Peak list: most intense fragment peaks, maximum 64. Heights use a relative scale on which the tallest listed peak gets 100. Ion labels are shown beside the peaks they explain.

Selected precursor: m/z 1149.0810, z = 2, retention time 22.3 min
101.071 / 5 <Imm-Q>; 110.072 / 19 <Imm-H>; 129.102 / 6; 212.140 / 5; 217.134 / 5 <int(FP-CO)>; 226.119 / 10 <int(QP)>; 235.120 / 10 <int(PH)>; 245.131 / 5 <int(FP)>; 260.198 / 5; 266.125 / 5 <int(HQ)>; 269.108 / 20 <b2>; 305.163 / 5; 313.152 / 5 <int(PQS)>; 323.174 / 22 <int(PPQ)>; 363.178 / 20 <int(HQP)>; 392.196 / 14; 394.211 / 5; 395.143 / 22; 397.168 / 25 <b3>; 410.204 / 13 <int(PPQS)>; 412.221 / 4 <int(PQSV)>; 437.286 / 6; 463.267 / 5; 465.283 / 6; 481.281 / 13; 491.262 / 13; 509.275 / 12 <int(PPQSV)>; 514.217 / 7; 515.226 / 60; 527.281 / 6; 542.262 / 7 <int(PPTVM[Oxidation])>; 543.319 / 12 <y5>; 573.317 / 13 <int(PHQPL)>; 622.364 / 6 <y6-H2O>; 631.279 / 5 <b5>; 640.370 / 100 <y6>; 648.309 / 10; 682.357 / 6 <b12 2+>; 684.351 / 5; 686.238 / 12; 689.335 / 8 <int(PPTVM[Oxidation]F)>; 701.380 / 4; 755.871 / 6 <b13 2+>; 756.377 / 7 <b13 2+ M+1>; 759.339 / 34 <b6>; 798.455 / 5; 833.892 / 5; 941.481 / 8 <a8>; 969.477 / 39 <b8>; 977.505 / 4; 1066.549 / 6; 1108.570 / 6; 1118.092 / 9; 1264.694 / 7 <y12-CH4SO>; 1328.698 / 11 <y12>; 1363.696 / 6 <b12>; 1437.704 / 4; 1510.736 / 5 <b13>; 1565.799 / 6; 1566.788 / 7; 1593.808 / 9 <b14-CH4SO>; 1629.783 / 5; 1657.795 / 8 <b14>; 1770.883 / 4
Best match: MHQPHQPLPPTVM[Oxidation]FPPQSVL [99%]
Formula: C105H161N27O27S2
Precursor error: -1.0 ppm
Share of listed intensity explained: 64%
Bonds covered: 9 of 19
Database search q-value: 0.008
Order not shown by the fragments: M1-H2, P4-H5, P7-L8, P9-V12, P16-L20

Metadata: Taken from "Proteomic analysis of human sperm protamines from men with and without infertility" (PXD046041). The biological material was derived from Homo sapiens. Sample conditions: material: sperm; extract: acid-extracted protamines, gel bands of protamine 1 and 2. Digestion: chymotrypsin. Recorded on Orbitrap Fusion Lumos.